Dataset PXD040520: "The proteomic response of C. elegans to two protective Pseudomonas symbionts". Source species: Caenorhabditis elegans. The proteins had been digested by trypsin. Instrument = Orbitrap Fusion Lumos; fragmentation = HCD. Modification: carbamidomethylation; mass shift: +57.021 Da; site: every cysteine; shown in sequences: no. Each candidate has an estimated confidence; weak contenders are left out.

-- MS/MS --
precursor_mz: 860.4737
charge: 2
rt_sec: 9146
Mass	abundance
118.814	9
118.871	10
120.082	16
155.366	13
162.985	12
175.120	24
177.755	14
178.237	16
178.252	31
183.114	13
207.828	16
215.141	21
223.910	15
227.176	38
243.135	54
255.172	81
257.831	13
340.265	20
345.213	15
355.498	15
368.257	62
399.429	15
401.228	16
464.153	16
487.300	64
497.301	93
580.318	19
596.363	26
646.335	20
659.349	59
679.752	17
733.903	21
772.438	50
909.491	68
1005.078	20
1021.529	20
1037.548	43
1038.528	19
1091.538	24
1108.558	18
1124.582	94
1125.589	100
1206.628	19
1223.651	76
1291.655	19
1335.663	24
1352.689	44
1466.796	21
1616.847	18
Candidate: (+27.99)-LILEVSQHLGDNVVR
Match confidence: 90%
Modifications: formylation on the N-terminus | Formula: C75H126N22O24 | Share of listed intensity explained: 68% | Cleavages seen: 10 of 14 | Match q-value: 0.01 | Organism: Caenorhabditis elegans | Observed mass: 1718.933 Da | Order taken from the database: L1-I2, G10-D11, N12-V14
Interpreted peaks: 175.120 (y_1); 487.300 (y_4); 659.349 (y_6); 772.438 (y_7); 909.491 (y_8); 1037.548 (y_9); 1124.582 (y_10); 1223.651 (y_11); 1352.689 (y_12); 255.172 (b_2); 368.257 (b_3); 497.301 (b_4); 596.363 (b_5); 1206.628 (y_11-NH3); 1335.663 (y_12-NH3); 227.176 (a_2); 340.265 (a_3); 215.141 (int(LE-CO)); 243.135 (int(LE)); 1125.589 (y_10 M+1)